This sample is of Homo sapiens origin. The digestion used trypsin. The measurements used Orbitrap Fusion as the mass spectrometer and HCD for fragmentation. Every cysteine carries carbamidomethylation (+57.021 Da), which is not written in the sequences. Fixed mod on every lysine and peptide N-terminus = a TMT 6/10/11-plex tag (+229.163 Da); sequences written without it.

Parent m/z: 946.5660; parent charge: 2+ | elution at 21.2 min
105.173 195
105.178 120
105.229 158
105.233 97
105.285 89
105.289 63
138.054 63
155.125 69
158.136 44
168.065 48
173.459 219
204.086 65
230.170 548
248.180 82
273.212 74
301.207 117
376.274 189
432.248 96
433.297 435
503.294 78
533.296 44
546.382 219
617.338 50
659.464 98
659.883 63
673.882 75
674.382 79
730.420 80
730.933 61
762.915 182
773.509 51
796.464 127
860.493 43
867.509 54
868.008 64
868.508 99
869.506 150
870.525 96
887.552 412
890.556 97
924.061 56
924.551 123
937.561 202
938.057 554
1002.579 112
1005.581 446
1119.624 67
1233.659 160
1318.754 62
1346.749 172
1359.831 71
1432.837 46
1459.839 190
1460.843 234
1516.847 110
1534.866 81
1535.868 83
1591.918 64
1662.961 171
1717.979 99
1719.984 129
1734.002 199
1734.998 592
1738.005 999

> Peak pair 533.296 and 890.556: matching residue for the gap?
That is a gap of 357.260, so it matches lysine (K) with a TMT 6/10/11-plex tag (residue mass 357.258).

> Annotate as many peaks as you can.
y(1) = 376.274; y(2) = 433.297; y(3) = 546.382; y(4) = 659.464; y(5) = 773.509; y(6) = 887.552; y(7) = 1002.579; y(8) = 1359.831; y(10) = 1591.918; y(10)++ = 796.464; b(1) = 301.207; b(2) = 432.248; b(3) = 533.296; b(4) = 890.556; b(5) = 1005.581; b(5)++ = 503.294; b(6) = 1119.624; b(7) = 1233.659; b(7)++ = 617.338; b(8) = 1346.749; b(8)++ = 673.882; b(9) = 1459.839; b(9)++ = 730.420; b(10) = 1516.847; y(6)-NH3 = 870.525; a(1) = 273.212; a(8) = 1318.754; precursor-H2O++ = 937.561; precursor-NH3++ = 938.057; whole tag = 230.170; b(8)++ iso1 = 674.382; b(9) iso1 = 1460.843

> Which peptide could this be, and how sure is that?
1. AMTKDNNLLGK 99%

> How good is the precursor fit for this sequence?
The m/z should be 946.5658 in theory, so the error is +0.3 ppm.

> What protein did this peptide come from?
Heat shock-related 70 kDa protein 2 (HSPA2, P54652), residues 451 to 461 (not unique: other genes encoding it, 1).

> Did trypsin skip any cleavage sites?
1 missed, following K4.